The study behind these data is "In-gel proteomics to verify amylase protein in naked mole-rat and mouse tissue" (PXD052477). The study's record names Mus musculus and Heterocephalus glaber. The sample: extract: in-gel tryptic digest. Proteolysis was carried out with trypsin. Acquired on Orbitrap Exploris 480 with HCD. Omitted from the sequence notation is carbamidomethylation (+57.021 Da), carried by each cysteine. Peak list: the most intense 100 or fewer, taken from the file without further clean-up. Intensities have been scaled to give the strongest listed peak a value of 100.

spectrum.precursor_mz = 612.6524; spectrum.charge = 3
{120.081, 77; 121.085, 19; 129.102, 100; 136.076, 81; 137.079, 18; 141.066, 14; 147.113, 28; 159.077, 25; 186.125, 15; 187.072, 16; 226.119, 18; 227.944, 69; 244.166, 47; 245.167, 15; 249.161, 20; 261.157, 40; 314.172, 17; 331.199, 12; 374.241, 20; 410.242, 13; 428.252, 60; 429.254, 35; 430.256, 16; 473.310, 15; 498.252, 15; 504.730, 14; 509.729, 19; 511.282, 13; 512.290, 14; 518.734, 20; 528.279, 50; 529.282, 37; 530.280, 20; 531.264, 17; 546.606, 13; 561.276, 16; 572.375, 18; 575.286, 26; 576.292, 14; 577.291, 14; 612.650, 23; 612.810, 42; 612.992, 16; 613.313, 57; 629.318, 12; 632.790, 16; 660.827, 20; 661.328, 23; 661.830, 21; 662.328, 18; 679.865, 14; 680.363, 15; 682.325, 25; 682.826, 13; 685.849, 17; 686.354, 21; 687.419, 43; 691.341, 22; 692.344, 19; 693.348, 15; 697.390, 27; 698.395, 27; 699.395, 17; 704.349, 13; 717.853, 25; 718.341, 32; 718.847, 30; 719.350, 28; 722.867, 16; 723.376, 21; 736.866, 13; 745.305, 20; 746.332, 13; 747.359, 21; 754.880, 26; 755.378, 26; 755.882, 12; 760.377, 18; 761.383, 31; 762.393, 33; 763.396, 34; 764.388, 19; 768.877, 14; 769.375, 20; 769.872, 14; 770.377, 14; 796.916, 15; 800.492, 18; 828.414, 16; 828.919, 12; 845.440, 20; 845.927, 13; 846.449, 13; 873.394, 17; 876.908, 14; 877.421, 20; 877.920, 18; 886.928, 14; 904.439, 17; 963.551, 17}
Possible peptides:
  GEGKDEEKYIDVVINK [99%]
Chemical formula: C80H130N20O29 | Calculated monoisotopic mass: 1834.9313 Da | Error: +2.2 ppm | Share of listed intensity explained: 24% | Backbone bonds with an ion: 9 of 15 | Precursor neutral mass: 1834.935 Da | Order not shown by the fragments: G1-E2, G3-E7, I10-D11
Ions assigned: 129.10 [y1-H2O] | 136.08 [immonium Y] | 261.16 [y2] | 147.11 [y1] | 159.08 [a2] | 682.33 [b12²⁺] | 612.65 [prec³⁺] | 374.24 [y3] | 518.73 [b9²⁺] | 745.31 [b7] | 509.73 [b9-H2O²⁺] | 137.08 [immonium Y iso1] | 800.49 [y7] | 572.38 [y5] | 873.39 [b8] | 963.55 [y8] | 314.17 [DVV internal] | 187.07 [b2] | 632.79 [b11²⁺] | 473.31 [y4] | 682.83 [b12²⁺ iso1]